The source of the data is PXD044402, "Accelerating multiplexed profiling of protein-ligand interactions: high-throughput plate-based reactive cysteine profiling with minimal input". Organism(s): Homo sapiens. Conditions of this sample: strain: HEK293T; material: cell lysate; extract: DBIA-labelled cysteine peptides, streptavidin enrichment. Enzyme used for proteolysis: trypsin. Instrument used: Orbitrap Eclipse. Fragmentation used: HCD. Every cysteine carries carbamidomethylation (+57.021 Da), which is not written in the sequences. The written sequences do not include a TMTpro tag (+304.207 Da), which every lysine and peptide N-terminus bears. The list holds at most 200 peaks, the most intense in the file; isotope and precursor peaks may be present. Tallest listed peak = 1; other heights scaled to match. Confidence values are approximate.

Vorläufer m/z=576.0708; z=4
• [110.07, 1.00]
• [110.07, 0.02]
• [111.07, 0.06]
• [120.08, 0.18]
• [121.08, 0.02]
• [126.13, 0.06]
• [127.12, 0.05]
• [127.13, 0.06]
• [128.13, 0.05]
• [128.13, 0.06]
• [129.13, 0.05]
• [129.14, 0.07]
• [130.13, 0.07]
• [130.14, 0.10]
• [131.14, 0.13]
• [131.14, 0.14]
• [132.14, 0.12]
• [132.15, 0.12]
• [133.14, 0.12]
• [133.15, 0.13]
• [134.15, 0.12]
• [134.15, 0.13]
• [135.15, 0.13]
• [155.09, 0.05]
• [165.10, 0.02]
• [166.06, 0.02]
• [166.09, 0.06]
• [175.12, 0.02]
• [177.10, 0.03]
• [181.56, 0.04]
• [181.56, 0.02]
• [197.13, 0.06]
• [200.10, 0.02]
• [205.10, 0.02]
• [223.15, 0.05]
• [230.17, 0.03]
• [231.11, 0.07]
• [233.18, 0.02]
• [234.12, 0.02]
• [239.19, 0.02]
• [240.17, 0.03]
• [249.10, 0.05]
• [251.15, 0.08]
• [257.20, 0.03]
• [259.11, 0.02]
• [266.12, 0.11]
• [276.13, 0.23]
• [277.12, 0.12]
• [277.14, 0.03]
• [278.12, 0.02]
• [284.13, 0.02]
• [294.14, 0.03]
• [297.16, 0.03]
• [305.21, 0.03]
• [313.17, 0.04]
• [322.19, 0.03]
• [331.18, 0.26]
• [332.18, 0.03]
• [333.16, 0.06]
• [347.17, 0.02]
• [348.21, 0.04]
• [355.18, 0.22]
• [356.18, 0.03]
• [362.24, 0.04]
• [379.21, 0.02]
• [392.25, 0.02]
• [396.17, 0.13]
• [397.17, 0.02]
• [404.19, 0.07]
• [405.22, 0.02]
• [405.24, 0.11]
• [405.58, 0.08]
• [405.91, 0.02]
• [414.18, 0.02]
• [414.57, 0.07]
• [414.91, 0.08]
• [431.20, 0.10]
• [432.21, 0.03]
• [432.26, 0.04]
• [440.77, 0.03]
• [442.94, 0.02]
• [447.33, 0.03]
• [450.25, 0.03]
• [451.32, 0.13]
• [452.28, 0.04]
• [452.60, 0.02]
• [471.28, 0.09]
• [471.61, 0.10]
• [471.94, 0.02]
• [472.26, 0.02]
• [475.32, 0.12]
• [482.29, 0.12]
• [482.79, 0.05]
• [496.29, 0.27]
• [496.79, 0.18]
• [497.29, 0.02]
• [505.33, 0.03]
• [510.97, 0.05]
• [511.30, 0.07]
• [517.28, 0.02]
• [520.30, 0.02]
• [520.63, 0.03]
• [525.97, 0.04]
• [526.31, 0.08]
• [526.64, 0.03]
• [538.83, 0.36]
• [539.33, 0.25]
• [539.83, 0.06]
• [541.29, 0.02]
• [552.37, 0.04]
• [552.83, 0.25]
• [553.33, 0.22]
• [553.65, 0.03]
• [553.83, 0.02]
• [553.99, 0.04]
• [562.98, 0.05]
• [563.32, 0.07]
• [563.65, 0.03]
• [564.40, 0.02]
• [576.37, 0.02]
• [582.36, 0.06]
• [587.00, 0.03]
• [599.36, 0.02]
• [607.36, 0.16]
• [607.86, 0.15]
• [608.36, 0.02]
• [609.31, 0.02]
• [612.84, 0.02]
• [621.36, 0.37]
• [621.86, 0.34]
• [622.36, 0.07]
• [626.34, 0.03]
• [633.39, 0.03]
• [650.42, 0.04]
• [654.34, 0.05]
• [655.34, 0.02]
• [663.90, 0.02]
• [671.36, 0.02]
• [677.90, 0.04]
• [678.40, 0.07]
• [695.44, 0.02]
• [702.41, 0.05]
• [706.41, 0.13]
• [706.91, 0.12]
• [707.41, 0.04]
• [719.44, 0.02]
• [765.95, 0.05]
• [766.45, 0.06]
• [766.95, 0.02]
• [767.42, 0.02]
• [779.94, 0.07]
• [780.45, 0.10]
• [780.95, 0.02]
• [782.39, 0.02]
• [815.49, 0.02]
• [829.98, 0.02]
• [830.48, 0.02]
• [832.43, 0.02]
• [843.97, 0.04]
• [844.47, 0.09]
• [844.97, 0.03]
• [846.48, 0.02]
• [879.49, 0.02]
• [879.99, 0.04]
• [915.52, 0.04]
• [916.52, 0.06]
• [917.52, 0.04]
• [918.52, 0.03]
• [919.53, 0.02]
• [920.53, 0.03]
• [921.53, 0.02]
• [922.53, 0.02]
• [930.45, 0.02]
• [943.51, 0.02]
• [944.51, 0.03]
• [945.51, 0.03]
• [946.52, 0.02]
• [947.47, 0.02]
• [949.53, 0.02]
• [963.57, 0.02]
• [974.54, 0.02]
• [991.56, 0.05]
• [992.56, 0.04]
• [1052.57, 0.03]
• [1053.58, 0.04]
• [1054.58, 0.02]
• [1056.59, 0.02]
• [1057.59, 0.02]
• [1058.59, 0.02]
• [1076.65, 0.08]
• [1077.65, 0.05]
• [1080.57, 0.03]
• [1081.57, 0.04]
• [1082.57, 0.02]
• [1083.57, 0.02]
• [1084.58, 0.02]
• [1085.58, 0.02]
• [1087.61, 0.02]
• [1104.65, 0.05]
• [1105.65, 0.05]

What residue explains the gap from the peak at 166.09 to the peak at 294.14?
With a residue mass of 128.06, glutamine (Q) matches the gap of 128.05.

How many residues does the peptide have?
The peptide has 17 residues.

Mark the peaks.
y(1) +F	166.09
y(2) +Q	294.14
y(3) +H	431.20
y(8)	947.47
b(1) +F	452.28
b(3)++ +SR	348.21
b(5)++ +PA	432.26
b(6) +Q	991.56
b(6)++	496.29
b(7) +L	1104.65
b(7)++	552.83
b(8)++ +H	621.36
b(8)+++	414.57
b(9)++ +I	677.90
b(10)++ +G	706.41
b(10)+++	471.28
b(11)++ +F	779.94
b(11)+++	520.30
b(12)++ +Q	843.97
b(12)+++	562.98
b(13)++ +A	879.49
y(2)-H2O	276.13
y(2)-NH3	277.12
y(3)-NH3	414.18
y(8)-NH3	930.45
b(3)-NH3	678.40
b(5)-NH3	846.48
b(6)-NH3	974.54
b(7)-NH3	1087.61
b(8)-NH3++	612.84
a(6)	963.57
a(7)	1076.65
internal-PAQ	297.16
internal-ALH	322.19
internal-GFQ	333.16
internal-FQA	347.17
internal-QLH	379.21
internal-GFQA	404.19
internal-AQLH	450.25
imm(H)	110.07
imm(F)	120.08
cleaved tag	305.21
tag reporter	126.13
tag reporter	127.12
tag reporter	127.13
tag reporter	128.13
tag reporter	128.13
tag reporter	129.13
tag reporter	129.14
tag reporter	130.13
tag reporter	130.14
tag reporter	131.14
tag reporter	131.14
tag reporter	132.14
tag reporter	132.15
tag reporter	133.14
tag reporter	133.15
tag reporter	134.15
tag reporter	134.15
tag reporter	135.15
imm(H) isotope	111.07
imm(F) isotope	121.08
y(2)-H2O isotope	277.14
y(2)-NH3 isotope	278.12
b(8)+++ isotope	414.91
y(3) isotope	432.21
b(10)+++ isotope	471.61
b(10)+++ 2nd isotope	471.94
b(6)++ isotope	496.79
b(6)++ 2nd isotope	497.29
b(11)+++ isotope	520.63
b(7)++ isotope	553.33
b(7)++ 2nd isotope	553.83
b(12)+++ isotope	563.32
b(12)+++ 2nd isotope	563.65
b(8)++ isotope	621.86
b(8)++ 2nd isotope	622.36
b(10)++ isotope	706.91
b(10)++ 2nd isotope	707.41
b(11)++ isotope	780.45
b(11)++ 2nd isotope	780.95
b(6) isotope	992.56
a(7) isotope	1077.65
b(7) isotope	1105.65

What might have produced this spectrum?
{"FSRPAQLHIGFQALHQF": "confident"}

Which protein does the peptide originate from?
Ubiquitin-like modifier-activating enzyme 1 (UBA1, P22314), residues 323 to 339.

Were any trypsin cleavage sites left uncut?
Missed sites: 0.

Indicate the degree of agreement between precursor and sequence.
Expected m/z 576.0699; deviation +1.6 ppm.